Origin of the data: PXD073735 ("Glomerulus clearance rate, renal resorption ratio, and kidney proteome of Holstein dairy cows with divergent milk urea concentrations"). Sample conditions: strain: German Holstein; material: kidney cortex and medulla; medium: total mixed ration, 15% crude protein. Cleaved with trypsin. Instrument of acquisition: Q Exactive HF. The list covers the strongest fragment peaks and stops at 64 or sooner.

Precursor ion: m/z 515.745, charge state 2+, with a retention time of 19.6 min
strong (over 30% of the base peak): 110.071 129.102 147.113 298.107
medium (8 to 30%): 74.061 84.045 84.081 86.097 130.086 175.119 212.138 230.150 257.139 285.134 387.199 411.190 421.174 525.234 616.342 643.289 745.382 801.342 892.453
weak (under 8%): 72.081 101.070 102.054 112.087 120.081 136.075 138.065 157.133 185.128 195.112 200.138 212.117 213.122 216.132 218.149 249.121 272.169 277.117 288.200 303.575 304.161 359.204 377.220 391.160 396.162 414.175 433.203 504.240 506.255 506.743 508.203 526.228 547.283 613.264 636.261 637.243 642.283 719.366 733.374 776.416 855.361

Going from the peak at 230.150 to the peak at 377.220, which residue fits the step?
Gap: 147.070 | Match: phenylalanine (F) | Residue mass: 147.068

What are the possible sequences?
TKFENLC[Trioxidation]K
Confidence: fairly confident, 90%

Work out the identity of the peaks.
74.061 -> a1, 84.045 -> imm E-H2O, 84.081 -> imm K-NH3, 86.097 -> imm L/I, 102.054 -> imm E, 120.081 -> imm F, 129.102 -> y1-H2O, 130.086 -> y1-NH3, 147.113 -> y1, 212.138 -> b2-H2O, 213.122 -> b2-NH3, 230.150 -> b2, 298.107 -> y2, 359.204 -> b3-H2O, 377.220 -> b3, 391.160 -> int(FEN), 411.190 -> y3, 506.255 -> b4, 506.743 -> precursor-H2O(2+), 508.203 -> y4-NH3, 525.234 -> y4, 636.261 -> y5-H2O, 637.243 -> y5-NH3, 801.342 -> y6

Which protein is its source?
Heat shock protein HSP 90-alpha (HSP90AA1, Q76LV2), residues 567 to 574.

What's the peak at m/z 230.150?
m/z 230.150: b2, the first 2 residues (TK), charge 1+.